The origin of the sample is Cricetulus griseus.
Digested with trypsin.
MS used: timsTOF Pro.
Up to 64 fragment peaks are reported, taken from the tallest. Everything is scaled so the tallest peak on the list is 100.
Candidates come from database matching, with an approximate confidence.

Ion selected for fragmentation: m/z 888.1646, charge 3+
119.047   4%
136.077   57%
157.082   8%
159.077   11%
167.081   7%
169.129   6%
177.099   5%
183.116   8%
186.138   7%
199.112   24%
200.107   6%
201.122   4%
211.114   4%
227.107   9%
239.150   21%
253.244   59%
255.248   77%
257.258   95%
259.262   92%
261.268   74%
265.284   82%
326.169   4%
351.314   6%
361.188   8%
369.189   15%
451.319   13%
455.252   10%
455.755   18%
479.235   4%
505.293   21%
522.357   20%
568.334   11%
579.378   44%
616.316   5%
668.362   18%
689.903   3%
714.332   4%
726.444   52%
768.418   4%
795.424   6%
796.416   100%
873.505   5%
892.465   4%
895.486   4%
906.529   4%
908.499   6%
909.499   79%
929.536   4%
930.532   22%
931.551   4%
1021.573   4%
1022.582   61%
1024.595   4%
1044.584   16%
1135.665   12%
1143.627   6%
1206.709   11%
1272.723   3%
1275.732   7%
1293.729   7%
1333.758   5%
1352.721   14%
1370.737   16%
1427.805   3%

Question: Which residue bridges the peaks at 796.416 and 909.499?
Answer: They sit 113.083 apart, and that matches leucine or isoleucine (L/I) (residue mass 113.084).

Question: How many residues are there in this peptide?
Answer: Number of residues: 19.

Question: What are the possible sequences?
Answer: (+304.21)-AEYQILLASPEVNGFFGAK(+304.21) (prob. 0.99)

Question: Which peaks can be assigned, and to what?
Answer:
796.42  b4
909.50  b5
1022.58  b6
136.08  immonium Y
726.44  y4
579.38  y3
930.53  y6
505.29  b2
522.36  y2
668.36  b3
1044.58  y7
1352.72  y10-17
451.32  y1
1135.67  b7
159.08  int(AS)
1206.71  b8
1275.73  b9-18
1293.73  b9
873.51  y5
768.42  a4
326.17  int(PEV)
892.47  b5-17